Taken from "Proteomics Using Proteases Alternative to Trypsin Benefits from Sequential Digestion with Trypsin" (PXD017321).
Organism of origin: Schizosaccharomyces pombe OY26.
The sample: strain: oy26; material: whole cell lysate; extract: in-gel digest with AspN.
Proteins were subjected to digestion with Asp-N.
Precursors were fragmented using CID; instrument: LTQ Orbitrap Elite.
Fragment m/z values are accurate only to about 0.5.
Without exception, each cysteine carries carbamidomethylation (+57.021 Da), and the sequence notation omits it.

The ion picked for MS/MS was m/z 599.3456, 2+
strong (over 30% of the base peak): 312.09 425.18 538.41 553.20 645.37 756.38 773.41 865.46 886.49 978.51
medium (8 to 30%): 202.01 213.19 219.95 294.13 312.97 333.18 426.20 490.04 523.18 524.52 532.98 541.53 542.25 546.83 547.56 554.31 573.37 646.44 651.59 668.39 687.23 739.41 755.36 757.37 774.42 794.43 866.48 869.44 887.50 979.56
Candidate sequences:
  DPVIQKLALNS [99%]
PTMs: none | Molecular formula: C53H92N14O17 | Monoisotopic mass: 1196.6765 Da | Precursor error: +0.1 ppm | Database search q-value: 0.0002 | From protein: Eukaryotic translation initiation factor 3 subunit D (moe1, O94236) | Taxon: Schizosaccharomyces pombe | Precursor neutral mass: 1196.677 Da
Explained peaks:
| m/z | ion |
|---|---|
| 219.95 | y2 +NS |
| 333.18 | y3 +L |
| 645.37 | y6 +KLA |
| 773.41 | y7 +Q |
| 886.49 | y8 +I |
| 312.09 | b3 +DPV |
| 425.18 | b4 +I |
| 553.20 | b5 +Q |
| 794.43 | b7 +KL |
| 865.46 | b8 +A |
| 978.51 | b9 +L |
| 546.83 | b10++ +N |
| 202.01 | y2-H2O |
| 755.36 | y7-H2O |
| 756.38 | y7-NH3 |
| 869.44 | y8-NH3 |
| 294.13 | b3-H2O |
| 426.20 | b4 isotope |
| 554.31 | b5 isotope |
| 646.44 | y6 isotope |
| 757.37 | y7-NH3 isotope |
| 774.42 | y7 isotope |
| 866.48 | b8 isotope |
| 887.50 | y8 isotope |
| 979.56 | b9 isotope |